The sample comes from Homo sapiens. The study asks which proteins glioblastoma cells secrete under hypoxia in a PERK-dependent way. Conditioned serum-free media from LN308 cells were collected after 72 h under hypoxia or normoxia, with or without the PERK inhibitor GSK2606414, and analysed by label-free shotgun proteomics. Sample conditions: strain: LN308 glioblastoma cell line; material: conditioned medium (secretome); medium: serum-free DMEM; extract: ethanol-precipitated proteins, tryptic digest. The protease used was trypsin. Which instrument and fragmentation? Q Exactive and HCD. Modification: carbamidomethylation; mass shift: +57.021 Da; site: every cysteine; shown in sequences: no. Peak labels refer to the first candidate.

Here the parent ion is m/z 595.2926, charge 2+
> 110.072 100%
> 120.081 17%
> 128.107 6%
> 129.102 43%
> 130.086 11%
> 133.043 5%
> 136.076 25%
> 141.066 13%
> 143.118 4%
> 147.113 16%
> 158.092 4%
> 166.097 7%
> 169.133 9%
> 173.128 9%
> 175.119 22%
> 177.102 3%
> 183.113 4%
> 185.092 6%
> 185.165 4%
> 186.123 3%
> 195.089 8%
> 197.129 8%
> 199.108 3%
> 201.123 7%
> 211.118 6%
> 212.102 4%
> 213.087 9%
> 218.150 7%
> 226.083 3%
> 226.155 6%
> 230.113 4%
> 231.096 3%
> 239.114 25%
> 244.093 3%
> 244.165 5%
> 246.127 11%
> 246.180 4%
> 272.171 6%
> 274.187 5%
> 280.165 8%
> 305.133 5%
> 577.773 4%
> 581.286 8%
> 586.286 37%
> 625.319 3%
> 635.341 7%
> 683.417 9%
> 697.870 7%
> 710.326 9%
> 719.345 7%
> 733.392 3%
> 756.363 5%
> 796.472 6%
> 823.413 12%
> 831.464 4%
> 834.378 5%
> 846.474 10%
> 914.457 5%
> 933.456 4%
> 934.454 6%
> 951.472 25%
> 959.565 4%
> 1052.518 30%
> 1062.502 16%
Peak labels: 175.119: y1 +R; 581.286: y4 +QMF; 710.326: y5 +E; 823.413: y6 +L; 951.472: y7 +Q; 1052.518: y8 +T; 239.114: b2 +HT; 158.092: y1-NH3; 933.456: y7-H2O; 719.345: b6-H2O; 211.118: a2; 586.286: p-H2O²⁺; 212.102: int TQ-H2O; 230.113: int TQ; 110.072: imm H; 120.081: imm F
Rank 1: HTQLEQMFR 0.99
Modified residues: none
Chemical formula: C51H80N16O15S
Calculated mass: 1188.5710 Da
Intensity explained: 46%
Backbone bonds with an ion: 6 of 8
Organism: Homo sapiens
Measured neutral mass: 1188.571 Da
Order not shown by the fragments: Q6-F8